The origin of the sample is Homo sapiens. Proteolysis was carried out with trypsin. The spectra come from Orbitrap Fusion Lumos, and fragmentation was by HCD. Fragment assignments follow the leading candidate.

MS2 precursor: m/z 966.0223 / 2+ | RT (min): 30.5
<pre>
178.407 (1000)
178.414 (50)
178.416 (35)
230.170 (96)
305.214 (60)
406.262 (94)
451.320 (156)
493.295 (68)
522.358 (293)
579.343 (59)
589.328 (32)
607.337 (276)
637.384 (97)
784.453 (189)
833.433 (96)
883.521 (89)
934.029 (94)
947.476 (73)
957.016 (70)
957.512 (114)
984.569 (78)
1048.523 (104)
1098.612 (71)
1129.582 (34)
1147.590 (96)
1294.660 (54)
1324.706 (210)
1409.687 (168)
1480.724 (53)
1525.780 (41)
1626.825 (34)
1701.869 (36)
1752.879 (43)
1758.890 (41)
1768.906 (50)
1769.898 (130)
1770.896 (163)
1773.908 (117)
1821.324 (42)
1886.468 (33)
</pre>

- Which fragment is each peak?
  451.320 = y(1); 522.358 = y(2); 637.384 = y(3); 784.453 = y(4); 883.521 = y(5); 984.569 = y(6); 1098.612 = y(7); 1324.706 = y(9); 1525.780 = y(11); 406.262 = b(1); 493.295 = b(2); 607.337 = b(3); 833.433 = b(5); 947.476 = b(6); 1048.523 = b(7); 1147.590 = b(8); 1294.660 = b(9); 1409.687 = b(10); 1480.724 = b(11); 589.328 = b(3)-H2O; 1129.582 = b(8)-H2O; 579.343 = a(3); 957.016 = precursor-H2O(2+); 957.512 = precursor-NH3(2+); 305.214 = tag ion

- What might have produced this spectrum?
  - (tmtpro)-TSNPENTVFDAK(tmtpro) - 99%

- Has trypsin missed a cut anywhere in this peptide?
  None were missed.

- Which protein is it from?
  Endoplasmic reticulum chaperone BiP (HSPA5, P11021), residues 85 to 96.

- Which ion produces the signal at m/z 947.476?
  The ion b(6) gives the peak at m/z 947.476; it corresponds to the first 6 residues (TSNPEN), charge 1+.